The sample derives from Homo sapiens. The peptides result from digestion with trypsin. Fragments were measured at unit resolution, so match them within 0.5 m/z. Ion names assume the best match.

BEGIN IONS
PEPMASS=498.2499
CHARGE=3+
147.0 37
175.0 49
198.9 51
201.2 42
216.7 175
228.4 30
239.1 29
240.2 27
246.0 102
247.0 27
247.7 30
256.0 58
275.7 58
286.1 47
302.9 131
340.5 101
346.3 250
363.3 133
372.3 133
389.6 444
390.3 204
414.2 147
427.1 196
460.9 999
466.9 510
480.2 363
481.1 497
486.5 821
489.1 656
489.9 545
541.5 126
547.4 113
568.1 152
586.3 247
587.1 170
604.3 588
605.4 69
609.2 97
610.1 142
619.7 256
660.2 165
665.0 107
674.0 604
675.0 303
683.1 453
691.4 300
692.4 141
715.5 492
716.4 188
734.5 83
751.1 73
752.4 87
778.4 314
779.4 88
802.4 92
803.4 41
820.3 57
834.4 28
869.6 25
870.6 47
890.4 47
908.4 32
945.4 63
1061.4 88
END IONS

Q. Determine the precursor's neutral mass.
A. Applying (m/z − 1.00728) × 3 yields 1491.728 Da.

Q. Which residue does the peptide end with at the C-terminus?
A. The residue is lysine (K).

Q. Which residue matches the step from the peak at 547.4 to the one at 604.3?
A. Delta = 56.9; match: glycine (G) (residue mass 57.0).

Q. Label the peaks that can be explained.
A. [(147.0, "y1"), (216.7, "y3++"), (547.4, "y4"), (604.3, "y5"), (302.9, "y5++"), (691.4, "y6"), (346.3, "y6++"), (778.4, "y7"), (389.6, "y7++"), (541.5, "y10++"), (619.7, "y12++"), (256.0, "b2"), (715.5, "b7"), (802.4, "b8"), (1061.4, "b11"), (609.2, "b12++"), (674.0, "b13++"), (414.2, "y3-H2O"), (890.4, "y8-NH3"), (239.1, "b2-NH3"), (665.0, "b13-H2O++"), (586.3, "b6 or y5-H2O"), (605.4, "y5 M+1"), (692.4, "y6 M+1"), (716.4, "b7 M+1"), (779.4, "y7 M+1"), (803.4, "b8 M+1")]

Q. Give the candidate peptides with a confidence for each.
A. VRGVSSESSGDREK
Estimated confidence: 99%
Also possible: none